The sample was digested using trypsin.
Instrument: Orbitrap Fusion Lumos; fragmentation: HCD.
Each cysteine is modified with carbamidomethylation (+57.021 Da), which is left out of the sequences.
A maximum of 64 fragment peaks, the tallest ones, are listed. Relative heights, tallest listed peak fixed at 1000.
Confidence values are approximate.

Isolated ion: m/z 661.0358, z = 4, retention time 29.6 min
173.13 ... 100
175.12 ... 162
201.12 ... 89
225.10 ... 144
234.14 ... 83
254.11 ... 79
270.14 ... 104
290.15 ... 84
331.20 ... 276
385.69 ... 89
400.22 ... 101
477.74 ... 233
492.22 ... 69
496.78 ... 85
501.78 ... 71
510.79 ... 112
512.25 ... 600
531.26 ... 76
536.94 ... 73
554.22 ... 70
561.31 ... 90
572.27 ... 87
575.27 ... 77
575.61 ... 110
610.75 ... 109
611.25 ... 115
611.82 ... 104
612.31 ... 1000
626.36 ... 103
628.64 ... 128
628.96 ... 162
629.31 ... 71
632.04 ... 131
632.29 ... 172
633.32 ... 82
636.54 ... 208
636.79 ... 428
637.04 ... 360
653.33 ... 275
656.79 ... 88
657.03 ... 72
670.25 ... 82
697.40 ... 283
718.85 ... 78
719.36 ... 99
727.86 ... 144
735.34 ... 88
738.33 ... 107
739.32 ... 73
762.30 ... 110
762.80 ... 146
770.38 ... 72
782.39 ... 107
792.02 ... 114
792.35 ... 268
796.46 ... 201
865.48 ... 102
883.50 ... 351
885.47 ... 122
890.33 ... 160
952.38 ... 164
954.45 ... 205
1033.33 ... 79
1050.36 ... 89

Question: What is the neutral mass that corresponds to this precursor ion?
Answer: 2640.114 Da; that is (m/z − 1.00728) times 4.

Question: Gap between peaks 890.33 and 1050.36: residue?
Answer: Observed difference: 160.03. Matching residue: cysteine (C) with carbamidomethylation. Residue mass: 160.03.

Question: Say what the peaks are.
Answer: int. SH 225.10, y2 234.14, y3 331.20, y4-H3PO4 400.22, b10-H2O(2+) 501.78, b10(2+) 510.79, b15(3+) 531.26, b11(2+) 561.31, y6-H3PO4 572.27, y11-H3PO4(2+) 610.75, y11-H3PO4(2+) isotope 611.25, b6 626.36, precursor-H3PO4(4+) 636.54, precursor-H3PO4(4+) isotope 636.79, precursor-H3PO4(4+) 2nd isotope 637.04, b13-H2O(2+) 653.33, precursor-NH3(4+) 656.79, precursor-NH3(4+) isotope 657.03, y6 670.25, b7 697.40, b14-H2O(2+) 718.85, b14-NH3(2+) 719.36, b14(2+) 727.86, y7-H3PO4 735.34, y14-H3PO4(2+) 762.30, y14-H3PO4(2+) isotope 762.80, y8-H3PO4 792.35, b8 796.46, b9-H2O 865.48, b9 883.50, y8 890.33, y9-H3PO4 952.38, y9-NH3 1033.33, y9 1050.36

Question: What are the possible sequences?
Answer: AVGRLEAVSHTSDMHCGYGDS[+79.9663]PSK (confidence 98%)

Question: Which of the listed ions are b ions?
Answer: b6, b7, b8, b9, b10, b11, b14 and b15.

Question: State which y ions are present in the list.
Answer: y2, y3, y6, y8 and y9.